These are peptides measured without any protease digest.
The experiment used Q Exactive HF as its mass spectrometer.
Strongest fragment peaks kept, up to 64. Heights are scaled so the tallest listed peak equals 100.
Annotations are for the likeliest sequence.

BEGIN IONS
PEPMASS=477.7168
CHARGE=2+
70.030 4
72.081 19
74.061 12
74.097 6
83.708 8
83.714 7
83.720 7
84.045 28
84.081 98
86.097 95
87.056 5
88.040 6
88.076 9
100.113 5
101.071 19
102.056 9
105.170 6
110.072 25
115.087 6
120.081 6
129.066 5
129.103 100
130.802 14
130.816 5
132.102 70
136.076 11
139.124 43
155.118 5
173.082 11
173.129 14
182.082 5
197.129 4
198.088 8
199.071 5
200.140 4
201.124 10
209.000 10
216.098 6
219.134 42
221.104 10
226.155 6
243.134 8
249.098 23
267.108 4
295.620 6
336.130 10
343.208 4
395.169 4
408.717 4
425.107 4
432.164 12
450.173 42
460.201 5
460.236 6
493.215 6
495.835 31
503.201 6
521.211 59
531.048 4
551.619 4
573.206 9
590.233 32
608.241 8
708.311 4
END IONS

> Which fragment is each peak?
132.10 = y1 +L; 219.13 = y2 +S; 249.10 = b2 +(-17.03)-QH; 336.13 = b3 +S; 450.17 = b4 +N; 521.21 = b5 +A; 608.24 = b6 +S; 201.12 = y2-H2O; 432.16 = b4-H2O; 503.20 = b5-H2O; 590.23 = b6-H2O; 295.62 = b6-H2O++; 84.05 = a1; 221.10 = a2; 493.22 = a5; 198.09 = int(SQ-H2O); 216.10 = int(SQ); 86.10 = Imm-L/I; 87.06 = Imm-N; 101.07 = Imm-Q; 110.07 = Imm-H

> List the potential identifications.
(-17.03)-QHSNASQSL
P(correct): 0.99

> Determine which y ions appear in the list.
y1 and y2.